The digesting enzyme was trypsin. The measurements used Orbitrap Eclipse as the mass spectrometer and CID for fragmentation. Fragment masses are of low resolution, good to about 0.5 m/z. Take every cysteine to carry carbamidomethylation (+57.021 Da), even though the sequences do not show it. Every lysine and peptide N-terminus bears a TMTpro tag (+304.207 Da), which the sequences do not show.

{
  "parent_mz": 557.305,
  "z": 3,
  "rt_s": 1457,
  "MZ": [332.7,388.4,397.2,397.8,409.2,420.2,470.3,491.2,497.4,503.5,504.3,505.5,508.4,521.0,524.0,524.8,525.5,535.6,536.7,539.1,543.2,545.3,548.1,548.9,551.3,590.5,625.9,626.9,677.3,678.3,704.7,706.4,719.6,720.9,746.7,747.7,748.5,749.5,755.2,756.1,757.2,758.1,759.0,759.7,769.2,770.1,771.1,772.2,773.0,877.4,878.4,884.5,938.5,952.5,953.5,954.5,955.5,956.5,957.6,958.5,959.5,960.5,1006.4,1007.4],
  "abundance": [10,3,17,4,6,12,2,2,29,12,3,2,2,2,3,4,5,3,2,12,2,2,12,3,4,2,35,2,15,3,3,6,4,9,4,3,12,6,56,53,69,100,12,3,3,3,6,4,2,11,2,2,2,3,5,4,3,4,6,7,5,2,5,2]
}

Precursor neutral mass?
Using (m/z − 1.00728) × 3, the mass is 1668.893 Da.

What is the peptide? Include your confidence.
1) DAGEAEEGKR (confidence 0.99)

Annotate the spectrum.
332.7: y(3)++ +GKR
397.2: y(4)++ +E
497.4: y(6)++ +AE
625.9: y(9)++ +AGE
420.2: b(1)+ +D
491.2: b(2)+ +A
677.3: b(4)+ +GE
877.4: b(6)+ +AE
1006.4: b(7)+ +E
748.5: b(9)++ +GK
678.3: b(4)+ M+1
878.4: b(6)+ M+1
1007.4: b(7)+ M+1